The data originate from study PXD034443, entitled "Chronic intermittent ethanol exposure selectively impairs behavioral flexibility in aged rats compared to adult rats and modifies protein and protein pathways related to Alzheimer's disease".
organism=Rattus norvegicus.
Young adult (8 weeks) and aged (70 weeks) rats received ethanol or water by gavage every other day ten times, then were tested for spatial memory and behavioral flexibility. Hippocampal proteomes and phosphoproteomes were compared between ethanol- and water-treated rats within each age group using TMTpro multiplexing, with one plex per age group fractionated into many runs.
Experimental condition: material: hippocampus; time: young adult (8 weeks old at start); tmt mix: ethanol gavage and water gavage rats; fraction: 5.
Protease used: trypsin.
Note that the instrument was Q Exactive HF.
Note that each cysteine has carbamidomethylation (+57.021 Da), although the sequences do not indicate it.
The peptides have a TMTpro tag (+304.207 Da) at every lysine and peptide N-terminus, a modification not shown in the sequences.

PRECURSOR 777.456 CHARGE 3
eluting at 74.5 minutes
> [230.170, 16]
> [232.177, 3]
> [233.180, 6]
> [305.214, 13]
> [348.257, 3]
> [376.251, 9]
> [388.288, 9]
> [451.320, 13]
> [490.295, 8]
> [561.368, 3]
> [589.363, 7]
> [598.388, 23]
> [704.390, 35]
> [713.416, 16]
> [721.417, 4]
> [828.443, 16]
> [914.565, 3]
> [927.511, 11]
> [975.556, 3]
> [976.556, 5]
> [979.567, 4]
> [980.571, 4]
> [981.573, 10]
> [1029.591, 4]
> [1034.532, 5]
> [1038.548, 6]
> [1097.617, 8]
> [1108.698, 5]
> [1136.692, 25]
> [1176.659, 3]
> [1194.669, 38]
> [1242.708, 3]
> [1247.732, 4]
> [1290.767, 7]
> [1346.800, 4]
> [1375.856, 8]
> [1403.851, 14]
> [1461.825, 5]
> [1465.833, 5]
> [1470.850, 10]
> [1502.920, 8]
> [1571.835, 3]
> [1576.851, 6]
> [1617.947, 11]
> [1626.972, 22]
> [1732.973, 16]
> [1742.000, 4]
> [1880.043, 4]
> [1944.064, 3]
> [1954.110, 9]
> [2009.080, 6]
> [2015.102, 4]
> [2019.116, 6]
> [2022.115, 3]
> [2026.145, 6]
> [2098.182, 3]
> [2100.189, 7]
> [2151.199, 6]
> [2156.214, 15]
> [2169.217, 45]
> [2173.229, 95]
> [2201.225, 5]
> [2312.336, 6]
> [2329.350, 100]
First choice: ANVDKPGLVDDFK - 99%
Elemental formula: C87[13C]21H175N19[15N]6O30
Share of listed intensity explained: 43%
Cleavages seen: 12 of 12
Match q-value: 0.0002
Neutral mass: 2329.346 Da
Assignments:
> [230.170, 16] = unassigned
> [232.177, 3] = unassigned
> [233.180, 6] = unassigned
> [305.214, 13] = whole tag
> [348.257, 3] = a(1)
> [376.251, 9] = b(1)
> [388.288, 9] = unassigned
> [451.320, 13] = y(1)
> [490.295, 8] = b(2)
> [561.368, 3] = a(3)
> [589.363, 7] = b(3)
> [598.388, 23] = y(2)
> [704.390, 35] = b(4)
> [713.416, 16] = y(3)
> [721.417, 4] = unassigned
> [828.443, 16] = y(4)
> [914.565, 3] = unassigned
> [927.511, 11] = y(5)
> [975.556, 3] = unassigned
> [976.556, 5] = unassigned
> [979.567, 4] = unassigned
> [980.571, 4] = unassigned
> [981.573, 10] = unassigned
> [1029.591, 4] = unassigned
> [1034.532, 5] = unassigned
> [1038.548, 6] = unassigned
> [1097.617, 8] = y(7)
> [1108.698, 5] = a(5)
> [1136.692, 25] = b(5)
> [1176.659, 3] = y(8)-H2O
> [1194.669, 38] = y(8)
> [1242.708, 3] = unassigned
> [1247.732, 4] = unassigned
> [1290.767, 7] = b(7)
> [1346.800, 4] = unassigned
> [1375.856, 8] = a(8)
> [1403.851, 14] = b(8)
> [1461.825, 5] = unassigned
> [1465.833, 5] = unassigned
> [1470.850, 10] = unassigned
> [1502.920, 8] = b(9)
> [1571.835, 3] = unassigned
> [1576.851, 6] = unassigned
> [1617.947, 11] = b(10)
> [1626.972, 22] = y(9)
> [1732.973, 16] = b(11)
> [1742.000, 4] = y(10)
> [1880.043, 4] = b(12)
> [1944.064, 3] = unassigned
> [1954.110, 9] = unassigned
> [2009.080, 6] = unassigned
> [2015.102, 4] = unassigned
> [2019.116, 6] = unassigned
> [2022.115, 3] = unassigned
> [2026.145, 6] = unassigned
> [2098.182, 3] = unassigned
> [2100.189, 7] = unassigned
> [2151.199, 6] = unassigned
> [2156.214, 15] = unassigned
> [2169.217, 45] = unassigned
> [2173.229, 95] = unassigned
> [2201.225, 5] = unassigned
> [2312.336, 6] = unassigned
> [2329.350, 100] = unassigned